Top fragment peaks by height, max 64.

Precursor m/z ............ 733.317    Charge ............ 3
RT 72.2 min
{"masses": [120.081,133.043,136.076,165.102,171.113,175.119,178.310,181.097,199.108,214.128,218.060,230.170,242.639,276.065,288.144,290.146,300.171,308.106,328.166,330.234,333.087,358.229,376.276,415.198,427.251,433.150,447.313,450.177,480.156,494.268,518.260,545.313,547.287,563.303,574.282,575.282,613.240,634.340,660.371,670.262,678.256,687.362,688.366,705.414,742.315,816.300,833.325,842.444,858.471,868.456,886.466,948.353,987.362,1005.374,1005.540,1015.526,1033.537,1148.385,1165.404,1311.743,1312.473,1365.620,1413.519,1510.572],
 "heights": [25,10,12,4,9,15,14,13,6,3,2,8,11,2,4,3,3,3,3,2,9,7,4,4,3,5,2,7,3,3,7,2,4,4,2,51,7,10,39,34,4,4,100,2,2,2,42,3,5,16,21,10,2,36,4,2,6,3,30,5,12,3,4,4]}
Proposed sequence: (tmt)-QC(cam)GLPTFC(cam)GDYGYC(cam)DR
Conf.: 0.99
Formula: C90[13C]4H137N24[15N]O30S3; Intensity explained: 87%; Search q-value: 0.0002
Peak assignments: 120.081 -> imm. F | 133.043 -> imm. C(cam) | 136.076 -> imm. Y | 171.113 -> int. GL | 175.119 -> y1 | 181.097 -> int. PT-H2O | 199.108 -> int. PT | 218.060 -> int. C(cam)G | 230.170 -> intact tag | 276.065 -> int. C(cam)D | 290.146 -> y2 | 308.106 -> int. FC(cam) | 330.234 -> a1 | 333.087 -> int. C(cam)GD | 358.229 -> b1 | 433.150 -> y3-NH3 | 450.177 -> y3 | 480.156 -> int. FC(cam)GD | 518.260 -> b2 | 547.287 -> a3 | 575.282 -> b3 | 613.240 -> y4 | 660.371 -> a4 | 670.262 -> y5 | 678.256 -> int. PTFC(cam)GD | 688.366 -> b4 | 816.300 -> y6-NH3 | 833.325 -> y6 | 858.471 -> a6 | 868.456 -> b6-H2O | 886.466 -> b6 | 948.353 -> y7 | 987.362 -> y8-H2O | 1005.374 -> y8 | 1005.540 -> a7 | 1015.526 -> b7-H2O | 1033.537 -> b7 | 1148.385 -> y9-NH3 | 1165.404 -> y9 | 1312.473 -> y10 | 1365.620 -> b10 | 1413.519 -> y11 | 1510.572 -> y12

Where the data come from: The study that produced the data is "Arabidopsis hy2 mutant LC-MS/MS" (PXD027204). Derived from Arabidopsis thaliana. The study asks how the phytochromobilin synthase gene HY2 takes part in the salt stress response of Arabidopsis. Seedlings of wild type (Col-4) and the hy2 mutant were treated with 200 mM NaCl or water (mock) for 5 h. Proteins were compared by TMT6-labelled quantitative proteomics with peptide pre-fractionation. Sample conditions: strain: Col-4; material: seedlings; genotype: wild type; medium: half-strength Murashige and Skoog, 1% sucrose, agar; fraction: 5. Protease used: trypsin. The spectra come from Orbitrap Fusion Lumos, and fragmentation was by HCD.